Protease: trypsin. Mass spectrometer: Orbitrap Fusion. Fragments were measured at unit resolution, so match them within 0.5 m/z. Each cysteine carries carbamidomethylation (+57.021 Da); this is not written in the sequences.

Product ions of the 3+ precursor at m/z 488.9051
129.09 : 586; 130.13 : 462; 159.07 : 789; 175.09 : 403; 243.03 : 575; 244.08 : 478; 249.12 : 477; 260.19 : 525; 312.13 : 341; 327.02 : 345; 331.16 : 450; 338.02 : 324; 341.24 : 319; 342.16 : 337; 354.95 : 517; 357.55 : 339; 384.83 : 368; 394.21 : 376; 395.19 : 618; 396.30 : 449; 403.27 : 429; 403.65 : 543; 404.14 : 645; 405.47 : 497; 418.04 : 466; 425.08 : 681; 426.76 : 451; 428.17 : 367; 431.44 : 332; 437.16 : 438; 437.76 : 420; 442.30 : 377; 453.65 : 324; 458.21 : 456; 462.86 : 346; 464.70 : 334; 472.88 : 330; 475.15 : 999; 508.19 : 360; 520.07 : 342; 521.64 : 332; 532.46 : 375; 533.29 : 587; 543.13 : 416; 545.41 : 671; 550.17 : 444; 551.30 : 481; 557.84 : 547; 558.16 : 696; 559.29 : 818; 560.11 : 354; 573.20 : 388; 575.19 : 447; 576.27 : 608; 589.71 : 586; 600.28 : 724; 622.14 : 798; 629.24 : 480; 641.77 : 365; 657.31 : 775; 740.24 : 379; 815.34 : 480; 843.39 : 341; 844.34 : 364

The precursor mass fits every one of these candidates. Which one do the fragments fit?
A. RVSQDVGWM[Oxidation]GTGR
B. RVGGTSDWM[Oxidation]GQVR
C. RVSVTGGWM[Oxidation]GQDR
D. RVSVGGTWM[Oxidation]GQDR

C fits best. Ion types: b and y; matched: 2 for A, 5 for B, 10 for C and 8 for D.

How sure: 99%
Fragment annotation: 129.09 is a1; 159.07 is immonium W; 175.09 is y1; 418.04 is y3; 442.30 is b4; 475.15 is y4; 543.13 is b5; 600.28 is b6; 622.14 is y5; 657.31 is b7; 843.39 is b8